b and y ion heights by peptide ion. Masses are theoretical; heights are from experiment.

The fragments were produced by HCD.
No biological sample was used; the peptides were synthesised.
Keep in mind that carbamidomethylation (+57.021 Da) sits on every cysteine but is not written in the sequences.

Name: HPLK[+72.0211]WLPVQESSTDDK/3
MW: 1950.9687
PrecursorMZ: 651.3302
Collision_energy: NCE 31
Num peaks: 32
147.113 20 y1
189.087 5 y3^2
235.119 42 b2
262.140 40 y2
274.663 3 b4^2
283.127 2 y5^2
326.643 2 y6^2
348.203 9 b3
367.703 48 b5^2
377.167 13 y3
391.164 3 y7^2
424.245 27 b6^2
472.771 20 b7^2
478.214 23 y4
504.728 1 y9^2
522.305 1 b8^2
548.319 53 b4
553.254 39 y10^2
565.246 27 y5
609.796 2 y11^2
652.278 84 y6
734.398 95 b5
781.321 47 y7
802.894 3 y13^2
847.482 100 b6
909.380 61 y8
944.535 2 b7
1008.448 24 y9
1043.604 12 b8
1105.501 83 y10
1171.662 3 b9
1218.585 2 y11

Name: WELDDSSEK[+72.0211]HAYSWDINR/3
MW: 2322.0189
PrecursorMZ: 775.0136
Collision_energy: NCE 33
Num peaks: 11
175.119 100 y1
289.162 9 y2
316.129 38 b2
402.246 29 y3
517.273 12 y4
703.352 11 y5
790.384 57 y6
832.887 12 y13^2
953.448 33 y7
1024.485 47 y8
1161.544 29 y9

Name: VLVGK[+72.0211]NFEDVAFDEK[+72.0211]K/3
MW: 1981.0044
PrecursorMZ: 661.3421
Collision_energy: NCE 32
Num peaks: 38
147.113 15 y1
213.160 66 b2
285.186 1 b5^2
296.153 1 y4^2
312.228 8 b3
342.208 2 b6^2
347.229 60 y2
369.250 1 b4
369.687 10 y5^2
405.206 5 y6^2
415.742 4 b7^2
454.740 2 y7^2
476.271 26 y3
480.263 3 b8^2
512.253 1 y8^2
537.777 4 b9^2
569.366 30 b5
587.311 1 b10^2
591.298 76 y4
622.830 1 b11^2
650.309 1 y10^2
683.409 15 b6
696.364 1 b12^2
707.330 1 y11^2
738.367 96 y5
809.404 100 y6
818.399 2 b14^2
830.477 16 b7
908.472 14 y7
959.520 7 b8
1023.499 24 y8
1074.547 49 b9
1152.542 7 y9
1173.615 2 b10
1244.652 1 b11
1299.610 1 y10
1413.653 1 y11
1670.791 1 y13

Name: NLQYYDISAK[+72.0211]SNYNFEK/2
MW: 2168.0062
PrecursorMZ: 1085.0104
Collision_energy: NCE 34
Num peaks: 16
147.113 20 y1
228.134 48 b2
276.155 10 y2
356.193 100 b3
423.224 20 y3
519.256 32 b4
537.267 24 y4
700.330 25 y5
814.373 32 y6
901.405 73 y7
1101.521 46 y8
1172.558 25 y9
1259.590 78 y10
1372.674 28 y11
1487.701 27 y12
1650.765 20 y13

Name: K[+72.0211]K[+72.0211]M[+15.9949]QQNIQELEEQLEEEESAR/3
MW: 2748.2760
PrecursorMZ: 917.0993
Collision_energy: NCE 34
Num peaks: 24
175.119 100 y1
201.123 15 b2^2
246.156 15 y2
333.188 41 y3
338.670 6 b4^2
401.239 35 b2
459.721 9 b6^2
462.231 27 y4
516.263 18 b7^2
548.275 19 b3
591.273 22 y5
644.814 14 b9^2
676.333 9 b4
720.316 37 y6
804.392 18 b5
849.358 59 y7
918.435 100 b6
962.443 36 y8
1031.519 26 b7
1090.501 15 y9
1159.578 8 b8
1219.544 20 y10
1348.586 23 y11
1461.670 7 y12

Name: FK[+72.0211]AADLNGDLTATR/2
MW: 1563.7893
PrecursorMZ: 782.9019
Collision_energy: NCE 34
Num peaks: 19
175.119 14 y1
276.167 3 y2
347.204 4 y3
348.192 43 b2
419.229 26 b3
448.251 6 y4
490.266 3 b4
561.336 22 y5
605.293 3 b5
676.362 3 y6
733.384 15 y7
847.427 28 y8
889.441 1 b8
960.511 34 y9
1075.538 32 y10
1146.575 43 y11
1217.612 100 y12
1218.600 52 b11
1417.728 1 y13

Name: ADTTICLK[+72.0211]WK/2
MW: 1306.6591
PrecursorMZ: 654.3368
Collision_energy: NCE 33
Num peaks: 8
147.113 28 y1
187.071 62 b2
288.119 30 b3
333.192 87 y2
389.167 13 b4
502.251 3 b5
533.308 100 y3
646.392 76 y4